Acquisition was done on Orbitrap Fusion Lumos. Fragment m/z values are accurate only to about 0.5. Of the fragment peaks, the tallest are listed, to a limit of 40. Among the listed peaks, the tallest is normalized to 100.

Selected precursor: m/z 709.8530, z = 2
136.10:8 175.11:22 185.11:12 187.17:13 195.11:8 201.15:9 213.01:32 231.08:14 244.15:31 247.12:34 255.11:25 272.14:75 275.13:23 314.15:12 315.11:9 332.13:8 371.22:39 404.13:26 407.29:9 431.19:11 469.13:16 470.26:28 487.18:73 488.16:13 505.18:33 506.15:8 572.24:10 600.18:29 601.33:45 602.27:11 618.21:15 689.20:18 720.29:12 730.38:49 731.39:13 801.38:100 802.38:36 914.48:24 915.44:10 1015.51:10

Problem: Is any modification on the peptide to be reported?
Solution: Reportable modification: yes; ammonia loss on the N-terminus.

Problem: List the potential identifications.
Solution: [Ammonia-loss]-QYETLAEMVVPR
How sure: 0.99
Other candidates: none

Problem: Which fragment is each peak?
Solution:
* 136.10 = immonium Y
* 175.11 = y1
* 247.12 = a2
* 255.11 = y2-NH3
* 272.14 = y2
* 275.13 = b2
* 371.22 = y3
* 404.13 = b3
* 470.26 = y4
* 487.18 = b4-H2O
* 505.18 = b4
* 506.15 = b4 M+1
* 600.18 = b5-H2O
* 601.33 = y5
* 602.27 = y5 M+1
* 618.21 = b5
* 689.20 = b6
* 730.38 = y6
* 731.39 = y6 M+1
* 801.38 = y7
* 802.38 = y7 M+1
* 914.48 = y8
* 915.44 = y8 M+1
* 1015.51 = y9